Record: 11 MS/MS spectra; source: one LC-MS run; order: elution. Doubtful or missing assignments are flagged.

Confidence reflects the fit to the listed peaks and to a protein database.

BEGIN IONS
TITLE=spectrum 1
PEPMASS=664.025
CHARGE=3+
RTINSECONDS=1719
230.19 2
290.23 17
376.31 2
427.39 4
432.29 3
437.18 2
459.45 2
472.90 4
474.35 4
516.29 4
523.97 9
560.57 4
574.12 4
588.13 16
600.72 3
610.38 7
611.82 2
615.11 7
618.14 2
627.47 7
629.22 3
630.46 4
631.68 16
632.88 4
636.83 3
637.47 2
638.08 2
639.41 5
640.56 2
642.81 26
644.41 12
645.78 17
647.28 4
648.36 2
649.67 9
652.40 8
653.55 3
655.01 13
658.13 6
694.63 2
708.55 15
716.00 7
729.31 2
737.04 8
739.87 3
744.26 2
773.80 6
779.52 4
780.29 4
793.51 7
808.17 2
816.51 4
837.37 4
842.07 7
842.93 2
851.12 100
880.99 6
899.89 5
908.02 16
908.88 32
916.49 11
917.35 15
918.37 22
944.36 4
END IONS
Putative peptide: unknown
Neutral mass: 1989.053 Da

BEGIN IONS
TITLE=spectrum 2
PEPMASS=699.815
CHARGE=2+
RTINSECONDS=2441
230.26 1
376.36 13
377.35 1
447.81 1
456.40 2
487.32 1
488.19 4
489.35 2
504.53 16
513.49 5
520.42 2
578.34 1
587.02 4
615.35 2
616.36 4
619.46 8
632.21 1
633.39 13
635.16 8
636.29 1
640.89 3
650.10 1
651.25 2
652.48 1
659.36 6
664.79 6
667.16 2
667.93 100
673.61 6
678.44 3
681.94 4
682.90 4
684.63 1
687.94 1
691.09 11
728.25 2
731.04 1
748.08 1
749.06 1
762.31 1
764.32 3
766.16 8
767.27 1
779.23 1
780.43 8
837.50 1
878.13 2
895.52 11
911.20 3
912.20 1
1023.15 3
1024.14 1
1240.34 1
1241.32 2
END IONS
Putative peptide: [TMT6plex]-YDEEEEAER
P(correct): 0.55
Neutral mass: 1397.615 Da
Ion assignments:
y4 504.53
y5-NH3 616.36
b3-H2O 619.46
y5 633.39
parent-H2O 2+ 691.09
b5 895.52

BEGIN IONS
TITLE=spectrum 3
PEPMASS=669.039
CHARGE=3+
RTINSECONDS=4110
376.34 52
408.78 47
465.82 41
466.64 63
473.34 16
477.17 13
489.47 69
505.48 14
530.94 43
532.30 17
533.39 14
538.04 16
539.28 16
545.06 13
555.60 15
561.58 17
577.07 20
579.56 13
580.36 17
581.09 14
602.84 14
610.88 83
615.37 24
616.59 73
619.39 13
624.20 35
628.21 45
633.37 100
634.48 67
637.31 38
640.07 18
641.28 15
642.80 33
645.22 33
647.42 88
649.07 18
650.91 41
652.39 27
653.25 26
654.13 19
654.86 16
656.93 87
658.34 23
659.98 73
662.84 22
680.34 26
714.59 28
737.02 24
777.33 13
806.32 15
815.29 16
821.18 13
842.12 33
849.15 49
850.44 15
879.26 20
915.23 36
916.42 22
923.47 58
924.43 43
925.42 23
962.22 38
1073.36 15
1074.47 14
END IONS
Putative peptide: no reliable match
Neutral mass: 2004.095 Da

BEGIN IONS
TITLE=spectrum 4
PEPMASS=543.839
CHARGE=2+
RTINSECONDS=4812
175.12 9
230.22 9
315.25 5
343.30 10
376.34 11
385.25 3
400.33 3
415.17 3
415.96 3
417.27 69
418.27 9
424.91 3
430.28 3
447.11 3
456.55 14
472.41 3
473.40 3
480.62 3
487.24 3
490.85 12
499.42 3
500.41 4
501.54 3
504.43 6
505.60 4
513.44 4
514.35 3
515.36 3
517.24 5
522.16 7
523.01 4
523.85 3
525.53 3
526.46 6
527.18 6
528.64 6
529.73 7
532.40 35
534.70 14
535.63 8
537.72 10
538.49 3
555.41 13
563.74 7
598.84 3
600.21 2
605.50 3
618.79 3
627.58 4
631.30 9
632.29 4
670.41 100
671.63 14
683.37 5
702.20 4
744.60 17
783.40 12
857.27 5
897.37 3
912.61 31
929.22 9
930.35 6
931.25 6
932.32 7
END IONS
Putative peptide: [TMT6plex]-ILVDLER
P(correct): 0.90
Neutral mass: 1085.663 Da
Ion assignments:
y1 175.12
a1 315.25
b1 343.30
y3-NH3 400.33
y3 417.27
y3 iso1 418.27
b2 456.55
y4-NH3 515.36
y4 532.40
parent-H2O 2+ 534.70
b3 555.41
y5 631.30
y5 iso1 632.29
b4 670.41
y6 744.60
b5 783.40
b6 912.61

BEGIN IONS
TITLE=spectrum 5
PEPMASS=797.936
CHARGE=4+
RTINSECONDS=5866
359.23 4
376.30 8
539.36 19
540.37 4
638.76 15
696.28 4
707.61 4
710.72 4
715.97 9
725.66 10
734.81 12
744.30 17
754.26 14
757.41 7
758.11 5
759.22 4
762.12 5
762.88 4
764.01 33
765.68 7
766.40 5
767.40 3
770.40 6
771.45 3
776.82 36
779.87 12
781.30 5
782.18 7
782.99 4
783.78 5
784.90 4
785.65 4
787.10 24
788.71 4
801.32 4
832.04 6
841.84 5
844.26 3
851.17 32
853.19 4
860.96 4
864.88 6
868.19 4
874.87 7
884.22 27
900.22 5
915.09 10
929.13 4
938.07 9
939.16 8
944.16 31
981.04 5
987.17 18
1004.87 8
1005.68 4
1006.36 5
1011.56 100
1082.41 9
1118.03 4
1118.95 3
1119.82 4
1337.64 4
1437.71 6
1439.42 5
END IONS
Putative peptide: no peptide assigned
Neutral mass: 3187.715 Da

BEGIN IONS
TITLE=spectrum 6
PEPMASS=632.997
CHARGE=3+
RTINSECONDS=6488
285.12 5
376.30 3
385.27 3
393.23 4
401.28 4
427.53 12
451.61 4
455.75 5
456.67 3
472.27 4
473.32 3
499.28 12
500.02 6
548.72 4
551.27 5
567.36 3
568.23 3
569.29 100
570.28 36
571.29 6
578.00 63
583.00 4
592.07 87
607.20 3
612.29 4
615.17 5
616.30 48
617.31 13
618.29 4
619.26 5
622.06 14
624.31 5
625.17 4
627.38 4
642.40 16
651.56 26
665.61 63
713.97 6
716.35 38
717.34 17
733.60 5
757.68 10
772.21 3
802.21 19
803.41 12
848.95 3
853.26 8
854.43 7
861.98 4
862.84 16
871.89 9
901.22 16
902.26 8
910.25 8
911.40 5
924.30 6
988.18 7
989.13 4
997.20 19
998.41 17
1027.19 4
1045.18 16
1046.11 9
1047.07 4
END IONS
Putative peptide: unknown
Neutral mass: 1895.969 Da

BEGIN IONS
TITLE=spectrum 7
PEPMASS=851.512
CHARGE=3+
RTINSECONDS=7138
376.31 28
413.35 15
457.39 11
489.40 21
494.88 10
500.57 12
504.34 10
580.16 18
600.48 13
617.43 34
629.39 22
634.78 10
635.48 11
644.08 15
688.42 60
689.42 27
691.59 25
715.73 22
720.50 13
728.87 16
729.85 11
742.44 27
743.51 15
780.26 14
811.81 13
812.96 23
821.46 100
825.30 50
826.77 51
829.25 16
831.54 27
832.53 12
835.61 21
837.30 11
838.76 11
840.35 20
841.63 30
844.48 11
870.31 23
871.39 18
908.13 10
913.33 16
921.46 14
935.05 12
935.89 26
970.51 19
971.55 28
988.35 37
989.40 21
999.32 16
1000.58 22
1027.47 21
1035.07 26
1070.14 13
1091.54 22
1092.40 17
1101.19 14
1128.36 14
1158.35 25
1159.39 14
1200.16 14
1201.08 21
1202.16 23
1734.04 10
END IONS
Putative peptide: not identified
Neutral mass: 2551.514 Da

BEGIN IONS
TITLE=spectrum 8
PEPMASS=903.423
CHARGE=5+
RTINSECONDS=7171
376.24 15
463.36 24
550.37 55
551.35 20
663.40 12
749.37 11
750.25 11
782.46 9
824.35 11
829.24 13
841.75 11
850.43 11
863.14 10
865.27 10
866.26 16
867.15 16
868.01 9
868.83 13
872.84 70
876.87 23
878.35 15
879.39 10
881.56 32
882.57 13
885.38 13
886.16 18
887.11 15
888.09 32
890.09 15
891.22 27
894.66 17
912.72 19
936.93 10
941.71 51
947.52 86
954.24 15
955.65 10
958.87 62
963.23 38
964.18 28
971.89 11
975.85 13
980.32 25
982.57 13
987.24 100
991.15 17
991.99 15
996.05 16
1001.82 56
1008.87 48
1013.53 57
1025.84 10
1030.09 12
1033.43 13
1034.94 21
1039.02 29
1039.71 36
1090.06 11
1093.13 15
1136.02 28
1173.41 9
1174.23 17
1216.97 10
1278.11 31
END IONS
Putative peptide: not identified
Neutral mass: 4512.079 Da

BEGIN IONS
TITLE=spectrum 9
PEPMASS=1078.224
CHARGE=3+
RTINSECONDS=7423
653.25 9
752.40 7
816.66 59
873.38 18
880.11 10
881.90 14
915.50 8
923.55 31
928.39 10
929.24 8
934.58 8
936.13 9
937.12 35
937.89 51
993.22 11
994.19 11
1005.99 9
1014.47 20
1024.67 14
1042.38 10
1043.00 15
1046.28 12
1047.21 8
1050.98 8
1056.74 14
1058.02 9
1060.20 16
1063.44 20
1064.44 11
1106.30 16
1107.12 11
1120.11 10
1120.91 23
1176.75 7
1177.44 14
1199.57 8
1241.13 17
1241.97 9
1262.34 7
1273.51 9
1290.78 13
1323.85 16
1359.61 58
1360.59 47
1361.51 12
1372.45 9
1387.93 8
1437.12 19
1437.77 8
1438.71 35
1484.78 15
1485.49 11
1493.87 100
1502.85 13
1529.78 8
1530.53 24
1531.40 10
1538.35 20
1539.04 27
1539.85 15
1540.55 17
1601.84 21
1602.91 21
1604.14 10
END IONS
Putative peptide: unidentified
Neutral mass: 3231.650 Da

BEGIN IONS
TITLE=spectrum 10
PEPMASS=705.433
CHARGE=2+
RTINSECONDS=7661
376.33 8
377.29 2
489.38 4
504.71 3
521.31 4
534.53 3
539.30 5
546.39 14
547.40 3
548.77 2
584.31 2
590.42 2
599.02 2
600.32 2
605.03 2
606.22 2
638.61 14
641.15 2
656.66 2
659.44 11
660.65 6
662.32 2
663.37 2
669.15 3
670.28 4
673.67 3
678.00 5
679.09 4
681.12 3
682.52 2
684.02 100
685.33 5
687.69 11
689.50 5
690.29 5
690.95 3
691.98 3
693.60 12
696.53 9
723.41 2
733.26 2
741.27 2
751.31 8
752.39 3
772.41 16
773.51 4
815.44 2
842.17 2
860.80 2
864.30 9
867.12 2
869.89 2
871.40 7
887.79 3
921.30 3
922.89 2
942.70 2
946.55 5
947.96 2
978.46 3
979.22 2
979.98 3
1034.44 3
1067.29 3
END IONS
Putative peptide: [TMT6plex]-LNYMLVAK[TMT6plex]
P(correct): 0.25
Neutral mass: 1408.851 Da
Ion assignments:
y1 376.33
y1 iso1 377.29
y3 546.39
y3 iso1 547.40
y4 659.44
parent-H2O 2+ 696.53
b4 751.31
b4 iso1 752.39
y5-H2O 772.41
b5 864.30
b6-NH3 946.55
b7 1034.44

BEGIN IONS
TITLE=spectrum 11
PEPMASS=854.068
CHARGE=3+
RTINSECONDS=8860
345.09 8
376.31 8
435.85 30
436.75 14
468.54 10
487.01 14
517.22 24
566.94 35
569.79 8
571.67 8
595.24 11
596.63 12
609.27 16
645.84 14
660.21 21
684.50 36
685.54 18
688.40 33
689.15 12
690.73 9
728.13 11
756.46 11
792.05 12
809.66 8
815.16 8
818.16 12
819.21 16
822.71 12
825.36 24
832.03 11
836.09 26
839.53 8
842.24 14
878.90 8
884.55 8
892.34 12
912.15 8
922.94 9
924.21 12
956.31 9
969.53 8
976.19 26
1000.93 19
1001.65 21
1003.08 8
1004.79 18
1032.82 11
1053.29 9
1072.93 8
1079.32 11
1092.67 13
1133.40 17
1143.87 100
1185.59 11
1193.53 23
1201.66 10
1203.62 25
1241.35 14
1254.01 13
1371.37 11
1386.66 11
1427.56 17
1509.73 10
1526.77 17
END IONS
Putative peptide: no reliable match
Neutral mass: 2559.182 Da

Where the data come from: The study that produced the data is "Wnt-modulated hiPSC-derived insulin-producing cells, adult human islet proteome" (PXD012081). In terms of species, the sample is from Homo sapiens. Digestion of the proteins employed trypsin. Instrument = Orbitrap Fusion; fragmentation = CID. Low-resolution MS/MS; allow 0.5 m/z on fragment masses.